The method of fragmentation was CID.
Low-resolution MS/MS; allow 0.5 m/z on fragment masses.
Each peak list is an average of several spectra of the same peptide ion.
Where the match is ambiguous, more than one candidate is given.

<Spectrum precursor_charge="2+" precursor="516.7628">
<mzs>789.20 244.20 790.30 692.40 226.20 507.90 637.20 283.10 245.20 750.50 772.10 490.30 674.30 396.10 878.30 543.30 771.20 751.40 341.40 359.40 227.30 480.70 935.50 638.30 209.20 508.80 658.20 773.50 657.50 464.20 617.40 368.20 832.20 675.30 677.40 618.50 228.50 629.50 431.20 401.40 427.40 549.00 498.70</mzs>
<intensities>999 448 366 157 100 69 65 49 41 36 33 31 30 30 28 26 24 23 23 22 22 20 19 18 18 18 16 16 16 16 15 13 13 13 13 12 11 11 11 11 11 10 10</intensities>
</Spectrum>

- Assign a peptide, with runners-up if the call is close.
  * PGQLFMDPK | 99%

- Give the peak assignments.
  y2-H2O+ = 226.20; y2+ = 244.20; b3+ = 283.10; y3+ = 359.40; b4+ = 396.10; y4+ = 490.30; prec-H2O++ = 507.90; b5+ = 543.30; y5+ = 637.20; y5+ M+1 = 638.30; b6+ = 674.30; b6+ M+1 = 675.30; y6+ = 750.50; b7-H2O+ = 771.20; b7+ = 789.20; b7+ M+1 = 790.30; y7+ = 878.30

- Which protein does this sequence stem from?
  Glutamate decarboxylase alpha (gadA, P69908), residues 184 to 192; the same sequence is also encoded elsewhere (other genes: 1).